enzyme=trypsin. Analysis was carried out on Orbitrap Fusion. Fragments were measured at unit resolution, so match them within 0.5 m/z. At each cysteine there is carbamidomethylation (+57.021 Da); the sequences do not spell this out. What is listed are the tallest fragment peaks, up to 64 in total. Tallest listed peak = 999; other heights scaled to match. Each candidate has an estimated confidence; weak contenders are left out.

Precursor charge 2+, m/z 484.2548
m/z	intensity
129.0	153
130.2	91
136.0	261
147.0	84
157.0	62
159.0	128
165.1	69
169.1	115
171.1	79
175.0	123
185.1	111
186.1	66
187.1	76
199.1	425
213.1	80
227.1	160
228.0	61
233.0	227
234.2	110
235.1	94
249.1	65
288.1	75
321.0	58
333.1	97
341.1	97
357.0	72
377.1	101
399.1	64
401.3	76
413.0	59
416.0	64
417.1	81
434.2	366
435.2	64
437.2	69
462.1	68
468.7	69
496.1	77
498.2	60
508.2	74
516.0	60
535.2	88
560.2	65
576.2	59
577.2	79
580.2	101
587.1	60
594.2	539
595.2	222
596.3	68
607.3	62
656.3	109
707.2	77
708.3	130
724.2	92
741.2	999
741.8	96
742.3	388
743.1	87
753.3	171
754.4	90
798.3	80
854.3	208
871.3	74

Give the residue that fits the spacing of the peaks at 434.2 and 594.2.
Measured gap 160.0 versus residue mass 160.0: a match to cysteine (C) with carbamidomethylation.

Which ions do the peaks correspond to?
175.0,y1 +R
333.1,y3 +GT
434.2,y4 +T
594.2,y5 +C
741.2,y6 +F
854.3,y7 +L
227.1,b2 +LL
157.0,y1-H2O
417.1,y4-NH3
576.2,y5-H2O
577.2,y5-NH3
724.2,y6-NH3
199.1,a2
607.3,a5
435.2,y4 M+1
595.2,y5 M+1

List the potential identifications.
LLFCTGTR - 99%

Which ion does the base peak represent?
The signal at m/z 741.2 corresponds to y6, namely the last 6 residues (FCTGTR), charge 1+.